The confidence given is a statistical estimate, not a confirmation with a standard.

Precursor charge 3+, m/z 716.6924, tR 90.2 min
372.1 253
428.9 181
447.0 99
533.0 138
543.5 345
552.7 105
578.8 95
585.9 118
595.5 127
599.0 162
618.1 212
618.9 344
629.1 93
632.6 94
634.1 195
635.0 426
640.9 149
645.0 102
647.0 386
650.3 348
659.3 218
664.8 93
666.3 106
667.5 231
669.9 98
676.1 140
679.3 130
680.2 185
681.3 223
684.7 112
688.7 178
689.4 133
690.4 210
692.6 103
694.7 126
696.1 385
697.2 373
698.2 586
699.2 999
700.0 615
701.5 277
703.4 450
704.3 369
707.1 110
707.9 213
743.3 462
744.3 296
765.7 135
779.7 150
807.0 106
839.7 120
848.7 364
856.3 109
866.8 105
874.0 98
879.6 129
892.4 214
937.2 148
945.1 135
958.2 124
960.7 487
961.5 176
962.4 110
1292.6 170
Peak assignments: 960.7 [y16²⁺] | 743.3 [y7] | 703.4 [b11²⁺] | 647.0 [b10²⁺] | 428.9 [y8²⁺] | 1292.6 [b10] | 640.9 [y16³⁺] | 765.7 [y13²⁺] | 958.2 [b16²⁺] | 856.3 [y8]
Proposed sequence: DLYNLMEHEFLPLDLASK, probability 90%
PTMs: none; Formula: C98H150N22O30S; Monoisotopic mass: 2147.0609 Da; Cleavages seen: 5 of 17; Observed mass: 2147.055 Da; Order taken from the database: D1-L2, Y3-L5, M6-F10, P12-A16, S17-K18

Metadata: The digest was prepared with trypsin. Spectra were acquired by CID fragmentation. Fragments were measured at unit resolution, so match them within 0.5 m/z.